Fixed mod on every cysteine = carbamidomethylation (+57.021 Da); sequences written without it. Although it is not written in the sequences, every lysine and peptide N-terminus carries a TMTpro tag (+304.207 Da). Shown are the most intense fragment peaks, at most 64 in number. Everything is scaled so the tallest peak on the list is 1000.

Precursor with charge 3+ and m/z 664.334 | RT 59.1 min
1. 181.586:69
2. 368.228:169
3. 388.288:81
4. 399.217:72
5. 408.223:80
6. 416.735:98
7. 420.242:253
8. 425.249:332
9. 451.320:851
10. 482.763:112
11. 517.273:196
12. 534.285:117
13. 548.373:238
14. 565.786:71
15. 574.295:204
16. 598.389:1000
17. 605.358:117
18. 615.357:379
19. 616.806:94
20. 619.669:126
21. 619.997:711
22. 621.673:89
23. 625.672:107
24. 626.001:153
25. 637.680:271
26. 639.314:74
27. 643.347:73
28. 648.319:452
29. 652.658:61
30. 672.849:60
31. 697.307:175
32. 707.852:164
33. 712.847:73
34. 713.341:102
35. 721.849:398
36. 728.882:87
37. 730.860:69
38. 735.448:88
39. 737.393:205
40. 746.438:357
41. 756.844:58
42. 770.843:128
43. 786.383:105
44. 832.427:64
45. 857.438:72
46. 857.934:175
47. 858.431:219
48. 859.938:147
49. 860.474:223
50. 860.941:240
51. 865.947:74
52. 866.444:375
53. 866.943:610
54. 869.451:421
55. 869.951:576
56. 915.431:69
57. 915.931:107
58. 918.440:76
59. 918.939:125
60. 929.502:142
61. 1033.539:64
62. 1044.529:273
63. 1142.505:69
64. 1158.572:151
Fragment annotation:
368.228: y3++
416.735: y4-NH3++
420.242: b1
425.249: y4++
451.320: y1
482.763: y5++
517.273: y6-H3PO4++
534.285: b2
574.295: y7-H3PO4++
598.389: y2
605.358: a3
648.319: b9-H3PO4++
697.307: b9++
721.849: b10-H3PO4++
735.448: y3
737.393: y10-H3PO4++
746.438: b4
770.843: b10++
786.383: y10++
860.474: b5
929.502: b6-H3PO4
1033.539: y6-H3PO4
1044.529: b7-H3PO4
1142.505: b7
1158.572: b8-H3PO4
ID: DNVINS(+79.97)DNHFK
Confidence: near certain
Theoretical neutral mass: 1989.9807 Da
Intensity explained: 48%
Protein match: RING-type E3 ubiquitin transferase (PF3D7_1233600, Q8I586)
Position in protein: 4388-4398
Species: Plasmodium falciparum
Neutral mass: 1989.980 Da
Order taken from the database: V3-I4

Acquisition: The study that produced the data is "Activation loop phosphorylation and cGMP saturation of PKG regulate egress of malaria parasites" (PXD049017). The sample under study is from Plasmodium falciparum 3D7. Saponin-lysed schizonts, urea extraction, LysC/trypsin digestion, TMTpro 18-plex labelling, SMOAC (TiO2 and Fe-NTA) phosphopeptide enrichment, high-pH reversed-phase fractionation; nanoLC on 50 cm EASY-Spray column, Orbitrap DDA with HCD MS2 and SPS MS3. Experimental condition: strain: 3D7; material: schizonts; treatment: compound 2 for 2 h then washout for 15 min; extract: phosphopeptides (SMOAC TiO2 and Fe-NTA), high pH reversed-phase fraction; tmt mix: PKG-GFP control, pkg T695A and pkg T695E lines (rapamycin treated), 3 biological x 2 technical replicates; fraction: 4. enzyme=trypsin. Spectra from Orbitrap Eclipse, fragmentation method CID.